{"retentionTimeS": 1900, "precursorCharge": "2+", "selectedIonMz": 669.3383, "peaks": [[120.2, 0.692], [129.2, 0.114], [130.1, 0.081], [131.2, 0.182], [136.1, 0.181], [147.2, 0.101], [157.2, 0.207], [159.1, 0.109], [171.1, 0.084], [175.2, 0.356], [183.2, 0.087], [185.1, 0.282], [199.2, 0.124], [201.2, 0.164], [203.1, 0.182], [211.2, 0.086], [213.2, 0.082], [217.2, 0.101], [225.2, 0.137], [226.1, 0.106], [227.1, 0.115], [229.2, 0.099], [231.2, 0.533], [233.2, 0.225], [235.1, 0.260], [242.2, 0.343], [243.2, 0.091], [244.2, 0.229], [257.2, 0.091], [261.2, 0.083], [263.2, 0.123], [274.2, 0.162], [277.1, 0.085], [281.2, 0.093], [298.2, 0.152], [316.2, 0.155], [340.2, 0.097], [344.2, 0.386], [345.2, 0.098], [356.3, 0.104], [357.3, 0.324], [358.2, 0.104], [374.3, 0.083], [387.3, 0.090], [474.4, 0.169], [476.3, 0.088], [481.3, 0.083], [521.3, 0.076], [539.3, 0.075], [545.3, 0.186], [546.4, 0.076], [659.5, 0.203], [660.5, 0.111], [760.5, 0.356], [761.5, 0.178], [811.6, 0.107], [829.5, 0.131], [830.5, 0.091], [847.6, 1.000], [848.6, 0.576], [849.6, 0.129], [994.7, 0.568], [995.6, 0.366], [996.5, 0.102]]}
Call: DDLFSTNASIVR (0.99)
Modified residues: none; Elemental formula: C57H92N16O21; Calculated mass: 1336.6623 Da; Cleavages seen: 10 of 11; From protein: Malate dehydrogenase (408950, A0A7M7R6T1); Location: 114-125; Species: Apis mellifera; Measured neutral mass: 1336.662 Da; Residues whose order the peaks leave open: none
Interpreted peaks: 175.2 [y1], 274.2 [y2], 387.3 [y3], 474.4 [y4], 545.3 [y5], 659.5 [y6], 760.5 [y7], 847.6 [y8], 994.7 [y9], 231.2 [b2], 344.2 [b3], 157.2 [y1-H2O], 213.2 [b2-H2O], 203.1 [a2], 316.2 [a3], 120.2 [Imm-F], 546.4 [y5 M+1], 761.5 [y7 M+1], 848.6 [y8 M+1], 995.6 [y9 M+1]

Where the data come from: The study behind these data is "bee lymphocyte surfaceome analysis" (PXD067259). Sample from Apis mellifera. Sample conditions: material: hemocytes; extract: cell-surface tryptic shaving peptides. Proteins were digested with trypsin. How were the spectra acquired? On Orbitrap Exploris 240, using HCD. The fragment scans are low resolution (about ±0.5 m/z).